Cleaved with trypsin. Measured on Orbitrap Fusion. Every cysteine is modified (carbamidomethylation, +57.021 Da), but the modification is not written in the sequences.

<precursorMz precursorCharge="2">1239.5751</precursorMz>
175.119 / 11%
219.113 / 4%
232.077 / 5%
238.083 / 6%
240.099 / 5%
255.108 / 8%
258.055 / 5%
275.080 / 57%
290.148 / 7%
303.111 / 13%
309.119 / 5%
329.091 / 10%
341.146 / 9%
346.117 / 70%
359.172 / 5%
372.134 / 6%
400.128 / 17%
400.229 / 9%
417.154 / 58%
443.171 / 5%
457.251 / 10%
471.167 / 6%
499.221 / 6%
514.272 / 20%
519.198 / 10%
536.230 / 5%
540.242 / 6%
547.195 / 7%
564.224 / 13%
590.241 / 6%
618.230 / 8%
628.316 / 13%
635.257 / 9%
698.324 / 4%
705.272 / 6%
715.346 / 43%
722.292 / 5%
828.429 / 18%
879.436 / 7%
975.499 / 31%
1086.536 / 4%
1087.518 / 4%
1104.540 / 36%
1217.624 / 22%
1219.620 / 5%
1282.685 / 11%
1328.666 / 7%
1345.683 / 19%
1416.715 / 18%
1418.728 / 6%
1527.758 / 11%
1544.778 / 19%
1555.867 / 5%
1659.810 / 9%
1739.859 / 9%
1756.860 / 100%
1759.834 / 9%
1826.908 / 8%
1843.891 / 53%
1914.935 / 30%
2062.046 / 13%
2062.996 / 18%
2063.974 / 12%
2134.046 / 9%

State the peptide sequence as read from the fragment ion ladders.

The precursor at m/z 1239.5751 with charge 2+ has a neutral mass of 2477.136 Da.

Beginning at water plus a proton (19.018), read the y ions from the C-terminus:
y1 175.119: +156.101 = R
y3 400.229: +225.110 = possibly P + Q
y4 457.251: +57.022 = G
y5 514.272: +57.021 = G
y6 628.316: +114.044 = N
y7 715.346: +87.030 = S
y8 828.429: +113.083 = L/I
y9 975.499: +147.070 = F
y10 1104.540: +129.041 = E
y11 1217.624: +113.084 = L/I
y12 1345.683: +128.059 = Q
y13 1416.715: +71.032 = A
y14 1544.778: +128.063 = Q
y15 1659.810: +115.032 = D
y16 1756.860: +97.050 = P
y17 1843.891: +87.031 = S
y18 1914.935: +71.044 = A
Remainder from the last y ion to MH+: 563.21 = a gap, left open

b series, N-terminal end first, starting from the mass of a proton (1.007):
b2 275.080: +274.073 = possibly C(+57.02) + N
b3 346.117: +71.037 = A
b4 417.154: +71.037 = A
b5 564.224: +147.070 = F
b6 635.257: +71.033 = A
b7 722.292: +87.035 = S

Result: [274.073]AAFASPDQAQLEFLSNGG[225.110]R, incomplete where a mass is shown. Leu and Ile weigh the same, so both are written L.

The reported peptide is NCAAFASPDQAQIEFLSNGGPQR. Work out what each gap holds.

NC[+57.0215] weighs 274.074, for the gap of 274.073.
PQ weighs 225.111, for the gap of 225.110.
The peptide's calculated mass is 2477.139 Da.

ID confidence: 0.99
Peak identities: y16 = 1756.860; b3 = 346.117; b4 = 417.154; b2 = 275.080; y17 = 1843.891; y7 = 715.346; y10 = 1104.540; y9 = 975.499; y18 = 1914.935; y11 = 1217.624; y5 = 514.272; y12 = 1345.683; y14 = 1544.778; y8 = 828.429; y13 = 1416.715; b4-17 = 400.128; y6 = 628.316; b5 = 564.224; CAA internal = 303.111; y1 = 175.119; y14-17 = 1527.758; y4 = 457.251; b3-17 = 329.091; b6 = 635.257; PDQ internal = 341.146; y3 = 400.229; y15 = 1659.810; b6-17 = 618.230; y12-17 = 1328.666; b5-17 = 547.195; AAF internal = 290.148; PDQAQ internal = 540.242; b7-17 = 705.272; a5 = 536.230; b7 = 722.292; b2-17 = 258.055; y10-18 = 1086.536; y7-17 = 698.324; y10-17 = 1087.518; AF internal = 219.113